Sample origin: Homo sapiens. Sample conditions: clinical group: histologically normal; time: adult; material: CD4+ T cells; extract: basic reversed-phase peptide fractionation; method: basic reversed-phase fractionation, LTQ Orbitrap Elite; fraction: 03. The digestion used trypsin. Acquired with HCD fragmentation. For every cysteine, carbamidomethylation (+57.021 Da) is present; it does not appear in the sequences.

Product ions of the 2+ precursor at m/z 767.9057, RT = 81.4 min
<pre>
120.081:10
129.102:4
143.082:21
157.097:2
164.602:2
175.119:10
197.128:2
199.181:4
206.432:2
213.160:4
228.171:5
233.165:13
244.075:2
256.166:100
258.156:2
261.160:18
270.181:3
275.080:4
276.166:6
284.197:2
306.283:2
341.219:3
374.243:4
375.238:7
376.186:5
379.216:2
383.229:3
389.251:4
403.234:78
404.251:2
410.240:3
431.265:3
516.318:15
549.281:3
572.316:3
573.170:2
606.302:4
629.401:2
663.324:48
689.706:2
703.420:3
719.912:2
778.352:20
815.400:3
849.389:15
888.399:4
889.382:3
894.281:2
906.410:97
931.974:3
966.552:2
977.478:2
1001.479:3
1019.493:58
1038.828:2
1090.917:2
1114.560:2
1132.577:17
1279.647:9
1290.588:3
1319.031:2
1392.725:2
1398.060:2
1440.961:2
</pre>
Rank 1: (carb)-VLFLLGADGGCITR
Conf.: almost certain
Modified residues: carbamylation on the N-terminus
Calculated mass: 1533.7973 Da
Explained intensity: 88%
Backbone bonds with an ion: 13 of 13
Protein's organism: Homo sapiens
Precursor neutral mass: 1533.797 Da
Order not shown by the fragments: none
Explained peaks: immonium F = 120.08; b1 = 143.08; y1 = 175.12; a2 = 228.17; LF-28 internal = 233.17; b2 = 256.17; y2-18 = 258.16; LF internal = 261.16; GGC internal = 275.08; y2 = 276.17; LLG internal = 284.20; LFL internal = 374.24; a3 = 375.24; y3 = 389.25; b3 = 403.23; FLLG internal = 431.27; b4 = 516.32; y4 = 549.28; y5 = 606.30; b5 = 629.40; y6 = 663.32; y7 = 778.35; y8 = 849.39; y9-18 = 888.40; y9-17 = 889.38; y9 = 906.41; y10-18 = 1001.48; y10 = 1019.49; y11-18 = 1114.56; y11 = 1132.58; y12 = 1279.65; y13 = 1392.73